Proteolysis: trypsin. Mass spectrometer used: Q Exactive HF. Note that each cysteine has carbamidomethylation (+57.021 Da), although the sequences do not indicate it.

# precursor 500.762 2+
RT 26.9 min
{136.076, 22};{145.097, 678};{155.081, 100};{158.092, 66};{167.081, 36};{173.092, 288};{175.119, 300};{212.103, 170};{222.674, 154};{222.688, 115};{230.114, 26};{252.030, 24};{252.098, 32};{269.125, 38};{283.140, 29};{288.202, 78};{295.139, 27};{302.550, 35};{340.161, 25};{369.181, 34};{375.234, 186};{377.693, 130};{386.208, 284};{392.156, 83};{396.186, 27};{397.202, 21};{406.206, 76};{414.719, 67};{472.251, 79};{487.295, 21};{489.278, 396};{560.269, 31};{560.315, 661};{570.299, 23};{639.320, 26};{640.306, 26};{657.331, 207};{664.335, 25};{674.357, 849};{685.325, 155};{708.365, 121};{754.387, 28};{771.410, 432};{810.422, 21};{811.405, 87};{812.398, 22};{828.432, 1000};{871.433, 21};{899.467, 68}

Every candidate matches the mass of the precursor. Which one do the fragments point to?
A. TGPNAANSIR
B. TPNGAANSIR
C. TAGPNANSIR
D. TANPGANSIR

TAGPNANSIR, candidate C. Looking at matched b and y ions, we get 6 for A, 6 for B, 13 for C and 9 for D.

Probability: 0.99
Identified fragments: y8 (828.432), y6 (674.357), a2 (145.097), y5 (560.315), y7 (771.410), y4 (489.278), y1 (175.119), b2 (173.092), y7 2+ (386.208), y6-NH3 (657.331), y3 (375.234), b3-H2O (212.103), y7-NH3 2+ (377.693), b2-H2O (155.081), y8-NH3 (811.405), y4-NH3 (472.251), y2 (288.202), y8-NH3 2+ (406.206), y9 (899.467), y8 2+ (414.719), y1-NH3 (158.092), internal-GPN (269.125), internal-PNA (283.140), y7-NH3 (754.387), b3 (230.114), internal-AGPN (340.161), y8-H2O (810.422)